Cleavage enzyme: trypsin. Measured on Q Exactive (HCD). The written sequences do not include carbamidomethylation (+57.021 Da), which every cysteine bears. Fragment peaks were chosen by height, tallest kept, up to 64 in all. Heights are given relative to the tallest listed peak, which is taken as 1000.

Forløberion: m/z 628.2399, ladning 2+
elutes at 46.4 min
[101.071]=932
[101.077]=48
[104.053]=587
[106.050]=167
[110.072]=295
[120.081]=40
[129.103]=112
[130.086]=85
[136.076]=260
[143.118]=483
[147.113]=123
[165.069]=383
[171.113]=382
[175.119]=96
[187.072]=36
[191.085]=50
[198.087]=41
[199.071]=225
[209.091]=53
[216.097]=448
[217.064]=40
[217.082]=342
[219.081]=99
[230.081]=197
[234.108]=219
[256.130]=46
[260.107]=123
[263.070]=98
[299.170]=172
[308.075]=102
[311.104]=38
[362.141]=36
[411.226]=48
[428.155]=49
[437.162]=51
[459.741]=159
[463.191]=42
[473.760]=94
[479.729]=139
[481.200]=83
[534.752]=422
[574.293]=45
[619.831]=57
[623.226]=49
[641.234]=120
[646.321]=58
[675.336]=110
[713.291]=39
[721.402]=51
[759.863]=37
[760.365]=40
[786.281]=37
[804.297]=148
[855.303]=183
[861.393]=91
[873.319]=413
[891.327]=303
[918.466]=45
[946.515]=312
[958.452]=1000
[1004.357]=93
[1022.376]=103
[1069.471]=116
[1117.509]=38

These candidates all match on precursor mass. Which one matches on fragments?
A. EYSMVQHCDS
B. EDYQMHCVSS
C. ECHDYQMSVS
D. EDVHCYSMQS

The answer is EDVHCYSMQS, option D. How many b and y ions does each candidate match? 1 for A, 2 for B, 1 for C and 7 for D.

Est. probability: 0.99
Annotation:
y1 +S	106.050
y2 +Q	234.108
b4	481.200
b5 +C	641.234
b6 +Y	804.297
b7 +S	891.327
b8 +M	1022.376
y2-H2O	216.097
b4-H2O	463.191
b5-H2O	623.226
b6-H2O	786.281
b7-H2O	873.319
b7-H2O++	437.162
b8-H2O	1004.357
a2	217.082
immonium Q	101.071
immonium M	104.053
immonium H	110.072
immonium Y	136.076